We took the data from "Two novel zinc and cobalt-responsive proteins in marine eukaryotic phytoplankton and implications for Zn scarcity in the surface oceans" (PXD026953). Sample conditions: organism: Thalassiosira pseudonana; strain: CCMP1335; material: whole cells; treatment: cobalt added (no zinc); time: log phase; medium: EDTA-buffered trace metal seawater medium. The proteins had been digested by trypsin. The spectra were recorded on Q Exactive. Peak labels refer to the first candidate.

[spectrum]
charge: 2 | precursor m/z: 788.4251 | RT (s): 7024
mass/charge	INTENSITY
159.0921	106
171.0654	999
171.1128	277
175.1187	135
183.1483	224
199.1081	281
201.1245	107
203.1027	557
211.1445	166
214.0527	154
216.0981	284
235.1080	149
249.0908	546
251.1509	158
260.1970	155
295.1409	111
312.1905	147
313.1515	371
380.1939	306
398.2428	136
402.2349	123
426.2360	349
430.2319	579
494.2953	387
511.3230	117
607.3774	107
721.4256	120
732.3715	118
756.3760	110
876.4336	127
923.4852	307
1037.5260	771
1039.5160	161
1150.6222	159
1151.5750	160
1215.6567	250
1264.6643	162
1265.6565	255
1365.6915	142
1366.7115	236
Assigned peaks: a2 183.1483, b2 211.1445, y2 260.1970, internal-PTN-18 295.1409, b3 312.1905, internal-PTN 313.1515, a4 398.2428, b4 426.2360, y4 494.2953, y5 607.3774, y6 721.4256, y8 923.4852, y9 1037.5260, y10 1150.6222, b11-18 1151.5750, y11 1264.6643, y12 1365.6915
Best hit: LPTNINSDNISFLK - near certain
PTMs: none | Chemical formula: C70H114N18O23 | Calculated mass: 1574.8304 Da | Backbone bonds with an ion: 9 of 13 | Protein match: Thiazole synthase (thiG, A0T103) | Location: 51-64 | Residues whose order the peaks leave open: L1-P2, S7-D8, S11-F12, L13-K14